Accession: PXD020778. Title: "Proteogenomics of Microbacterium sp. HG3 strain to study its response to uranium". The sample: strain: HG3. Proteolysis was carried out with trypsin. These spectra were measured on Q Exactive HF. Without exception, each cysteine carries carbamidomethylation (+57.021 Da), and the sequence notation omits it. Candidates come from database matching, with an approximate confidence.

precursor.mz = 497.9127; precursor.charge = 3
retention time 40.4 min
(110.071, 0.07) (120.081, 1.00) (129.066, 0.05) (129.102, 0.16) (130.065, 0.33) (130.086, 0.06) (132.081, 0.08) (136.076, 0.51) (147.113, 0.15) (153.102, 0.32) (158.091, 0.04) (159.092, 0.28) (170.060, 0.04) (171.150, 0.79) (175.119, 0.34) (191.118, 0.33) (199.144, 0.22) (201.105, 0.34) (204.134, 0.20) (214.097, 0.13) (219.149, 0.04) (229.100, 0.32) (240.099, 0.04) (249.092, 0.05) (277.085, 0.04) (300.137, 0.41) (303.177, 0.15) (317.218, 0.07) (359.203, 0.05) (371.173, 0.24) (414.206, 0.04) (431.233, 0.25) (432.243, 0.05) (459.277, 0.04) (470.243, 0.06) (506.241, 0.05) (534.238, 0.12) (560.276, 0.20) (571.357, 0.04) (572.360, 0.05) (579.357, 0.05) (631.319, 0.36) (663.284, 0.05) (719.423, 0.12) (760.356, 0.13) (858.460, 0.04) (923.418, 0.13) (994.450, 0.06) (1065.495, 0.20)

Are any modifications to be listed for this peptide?
No modifications to list.

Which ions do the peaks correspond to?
{"immonium Y": 136.076, "y1-NH3": 158.091, "a2": 171.150, "y1": 175.119, "b2": 199.144, "internal PMA": 300.137, "y2": 303.177, "internal PMAA": 371.173, "y3-NH3": 414.206, "y3": 431.233, "internal PMAAY": 534.238, "y4": 560.276, "y5": 631.319, "internal PMAAYE": 663.284, "y6": 760.356, "y7": 923.418, "y8": 994.450, "y9": 1065.495}

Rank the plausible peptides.
VVPMAAYEAEQQR, confident, 99%

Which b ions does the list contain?
b2.